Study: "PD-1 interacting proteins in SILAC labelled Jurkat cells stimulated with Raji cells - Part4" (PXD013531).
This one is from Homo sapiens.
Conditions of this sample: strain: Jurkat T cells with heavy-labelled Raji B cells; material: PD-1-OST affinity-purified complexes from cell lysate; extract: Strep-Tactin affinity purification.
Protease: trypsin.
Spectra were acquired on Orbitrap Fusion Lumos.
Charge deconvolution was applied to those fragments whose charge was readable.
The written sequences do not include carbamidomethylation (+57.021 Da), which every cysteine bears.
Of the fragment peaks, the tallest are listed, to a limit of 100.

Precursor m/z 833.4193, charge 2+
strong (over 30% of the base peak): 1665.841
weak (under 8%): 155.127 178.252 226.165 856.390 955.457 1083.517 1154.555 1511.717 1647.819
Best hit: SR[Label:13C(6)15N(4)]WETGEVQAQSAAK[Label:13C(6)15N(2)] (fairly confident, 90%)
Molecular formula: C57[13C]12H110N16[15N]6O25 | Calculated mass: 1664.8237 Da | Matched intensity: 96% | Bond coverage: 6 of 14 | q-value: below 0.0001 | Neutral mass: 1664.824 Da | Residues whose order the peaks leave open: S1-E7, Q11-A13
Fragment assignments: 155.127 y1; 226.165 y2; 856.390 b7; 955.457 b8; 1083.517 b9; 1154.555 b10; 1511.717 b14; 1665.841 p